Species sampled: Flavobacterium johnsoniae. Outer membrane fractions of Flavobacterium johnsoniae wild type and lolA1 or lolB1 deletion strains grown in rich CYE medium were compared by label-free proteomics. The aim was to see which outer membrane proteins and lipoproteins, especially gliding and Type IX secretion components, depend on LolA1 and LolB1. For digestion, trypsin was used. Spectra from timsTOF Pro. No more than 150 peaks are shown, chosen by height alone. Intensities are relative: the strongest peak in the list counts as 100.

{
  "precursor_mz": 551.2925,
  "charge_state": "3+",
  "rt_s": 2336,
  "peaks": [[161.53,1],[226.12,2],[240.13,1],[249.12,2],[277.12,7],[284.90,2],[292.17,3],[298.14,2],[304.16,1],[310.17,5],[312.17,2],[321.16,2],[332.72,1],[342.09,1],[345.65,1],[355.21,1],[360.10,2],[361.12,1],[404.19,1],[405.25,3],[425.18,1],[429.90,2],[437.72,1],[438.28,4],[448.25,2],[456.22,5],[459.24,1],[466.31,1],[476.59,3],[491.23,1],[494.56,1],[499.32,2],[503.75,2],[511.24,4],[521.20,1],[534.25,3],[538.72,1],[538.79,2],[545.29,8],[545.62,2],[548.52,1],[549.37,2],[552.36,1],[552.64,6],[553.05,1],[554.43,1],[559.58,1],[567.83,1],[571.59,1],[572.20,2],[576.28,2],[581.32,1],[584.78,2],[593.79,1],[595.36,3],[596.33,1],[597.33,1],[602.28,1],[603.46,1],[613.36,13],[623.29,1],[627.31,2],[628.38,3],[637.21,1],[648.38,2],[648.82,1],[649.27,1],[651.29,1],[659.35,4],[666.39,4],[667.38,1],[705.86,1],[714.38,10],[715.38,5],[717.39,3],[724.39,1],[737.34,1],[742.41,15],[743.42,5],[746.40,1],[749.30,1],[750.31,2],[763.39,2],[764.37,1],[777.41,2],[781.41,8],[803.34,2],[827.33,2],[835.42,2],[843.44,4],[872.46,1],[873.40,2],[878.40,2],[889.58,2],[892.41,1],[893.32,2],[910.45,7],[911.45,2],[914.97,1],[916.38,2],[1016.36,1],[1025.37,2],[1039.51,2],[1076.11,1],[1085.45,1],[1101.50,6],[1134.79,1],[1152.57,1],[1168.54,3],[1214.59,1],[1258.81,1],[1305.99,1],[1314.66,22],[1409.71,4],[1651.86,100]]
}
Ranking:
  [Gln->pyro-Glu]-QILKFEEDDLKYK: firm
Mods: cyclisation to pyroglutamate on the N-terminus
Chemical formula: C77H118N16O24
Calculated monoisotopic mass: 1650.8505 Da
Precursor mass error: +3.1 ppm
Backbone bonds with an ion: 10 of 12
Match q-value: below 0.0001
Source protein: Outer membrane protein beta-barrel domain-containing protein (SAMN05444388_101116, A0A1M5FVW5)
Residues: 282-294
Measured neutral mass: 1650.856 Da
Fragment assignments:
ion	m/z
y2	310.17
y3	438.28
y5	666.39
y6	781.41
y7	910.45
y8	1039.51
y9^2+	593.79
y10	1314.66
y11^2+	714.38
b4	466.31
b5	613.36
b6	742.41
b9	1101.50
b10	1214.59
y2-H2O	292.17
y5-H2O	648.38
y6-H2O	763.39
y6-NH3	764.37
y8-H2O^2+	511.24
y9-H2O	1168.54
y9-H2O^2+	584.78
y10-H2O^2+	648.82
y11-H2O	1409.71
y11-NH3^2+	705.86
b5-H2O	595.36
b6-H2O	724.39
prec-H2O^3+	545.29
prec	1651.86
internal-KFEE	534.25
prec-H2O^3+ 13C	545.62
b6 13C	743.42
y7 13C	911.45